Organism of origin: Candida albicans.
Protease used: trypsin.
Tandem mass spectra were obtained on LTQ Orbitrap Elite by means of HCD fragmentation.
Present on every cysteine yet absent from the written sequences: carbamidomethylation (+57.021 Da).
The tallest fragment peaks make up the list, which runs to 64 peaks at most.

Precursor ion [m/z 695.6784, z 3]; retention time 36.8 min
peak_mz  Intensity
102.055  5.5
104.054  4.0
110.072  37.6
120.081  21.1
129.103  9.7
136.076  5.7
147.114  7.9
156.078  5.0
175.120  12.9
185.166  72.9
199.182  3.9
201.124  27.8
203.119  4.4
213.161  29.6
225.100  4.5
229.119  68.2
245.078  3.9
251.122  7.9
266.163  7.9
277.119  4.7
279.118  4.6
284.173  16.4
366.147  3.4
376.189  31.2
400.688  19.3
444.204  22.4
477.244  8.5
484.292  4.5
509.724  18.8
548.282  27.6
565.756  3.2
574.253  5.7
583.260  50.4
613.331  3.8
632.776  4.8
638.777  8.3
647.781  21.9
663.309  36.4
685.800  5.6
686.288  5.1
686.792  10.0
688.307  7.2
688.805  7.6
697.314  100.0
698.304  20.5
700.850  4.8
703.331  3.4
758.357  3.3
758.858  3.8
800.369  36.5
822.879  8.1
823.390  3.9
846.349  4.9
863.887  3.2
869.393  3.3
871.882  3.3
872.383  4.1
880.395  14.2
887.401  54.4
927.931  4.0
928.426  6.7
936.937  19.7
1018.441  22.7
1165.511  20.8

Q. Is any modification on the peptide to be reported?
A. No modifications to list.

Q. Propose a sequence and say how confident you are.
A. VILDEDSNTNNKEESIHK [almost certain, 99%]

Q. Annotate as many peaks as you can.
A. 102.06 (imm(E)); 110.07 (imm(H)); 129.10 (y1-H2O); 147.11 (y1); 185.17 (a2); 213.16 (b2); 266.16 (y2-H2O); 284.17 (y2); 484.29 (y4); 613.33 (y5); 700.85 (y12 2+); 758.36 (y13 2+); 758.86 (y13 2+ iso1); 822.88 (y14 2+); 869.39 (b8-NH3); 871.88 (y15-NH3 2+); 872.38 (y15-NH3 2+ iso1); 880.40 (y15 2+); 927.93 (y16-H2O 2+); 928.43 (y16-NH3 2+); 936.94 (y16 2+)

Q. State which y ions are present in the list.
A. y1, y2, y4, y5, y12, y13, y14, y15 and y16.

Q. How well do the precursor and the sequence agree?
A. A theoretical m/z of 695.6747 puts the error at +5.4 ppm.

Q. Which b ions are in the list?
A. b2.

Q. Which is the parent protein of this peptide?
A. Protein PBN1 (PBN1, Q5A4J4), residues 212 to 229.